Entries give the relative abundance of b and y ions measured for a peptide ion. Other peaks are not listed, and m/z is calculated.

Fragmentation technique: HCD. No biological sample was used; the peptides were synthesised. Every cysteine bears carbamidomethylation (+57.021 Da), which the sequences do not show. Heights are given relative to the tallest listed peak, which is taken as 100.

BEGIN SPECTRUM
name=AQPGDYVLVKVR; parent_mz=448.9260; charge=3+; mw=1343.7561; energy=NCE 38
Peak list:
175.119;35 y1
200.103;36 b2
251.179;2 y4²⁺
274.187;14 y2
307.721;4 y5²⁺
357.255;4 y6²⁺
402.282;41 y3
438.787;3 y7²⁺
496.300;2 y8²⁺
501.351;58 y4
524.811;6 y9²⁺
573.338;7 y10²⁺
614.435;100 y5
713.503;48 y6
876.567;34 y7
991.594;19 y8
1048.615;50 y9
END SPECTRUM

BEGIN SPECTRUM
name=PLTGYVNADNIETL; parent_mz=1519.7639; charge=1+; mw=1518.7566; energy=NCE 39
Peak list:
132.102;4 y1
211.144;100 b2
312.192;82 b3
369.213;87 b4
532.277;87 b5
631.345;41 b6
745.388;10 b7
816.425;10 b8
931.452;12 b9
END SPECTRUM

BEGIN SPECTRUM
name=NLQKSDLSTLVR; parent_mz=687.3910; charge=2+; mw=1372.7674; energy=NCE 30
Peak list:
175.119;18 y1
274.187;7 y2
387.271;5 y3
484.288;39 b4
488.319;9 y4
571.320;5 b5
575.351;25 y5
630.370;48 y11²⁺
686.347;7 b6
688.435;35 y6
799.431;7 b7
803.462;29 y7
886.463;2 b8
890.494;100 y8
987.511;2 b9
1100.595;3 b10
1199.663;3 b11
END SPECTRUM

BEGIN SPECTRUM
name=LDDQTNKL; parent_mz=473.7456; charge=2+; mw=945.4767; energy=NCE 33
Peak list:
132.102;60 y1
229.118;56 b2
260.197;35 y2
603.346;18 y5
718.373;35 y6
833.400;100 y7
END SPECTRUM

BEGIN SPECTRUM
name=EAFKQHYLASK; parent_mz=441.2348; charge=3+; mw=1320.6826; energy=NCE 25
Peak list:
147.113;25 y1
201.087;16 b2
234.145;28 y2
291.168;11 y5²⁺
305.182;37 y3
359.698;16 y6²⁺
371.188;12 b6²⁺
418.266;71 y4
423.727;7 y7²⁺
452.719;7 b7²⁺
487.775;41 y8²⁺
509.261;5 b8²⁺
544.780;7 b9²⁺
561.309;100 y9²⁺
581.329;71 y5
588.296;37 b10²⁺
596.827;32 y10²⁺
604.309;48 b5
718.388;12 y6
741.368;13 b6
846.447;10 y7
END SPECTRUM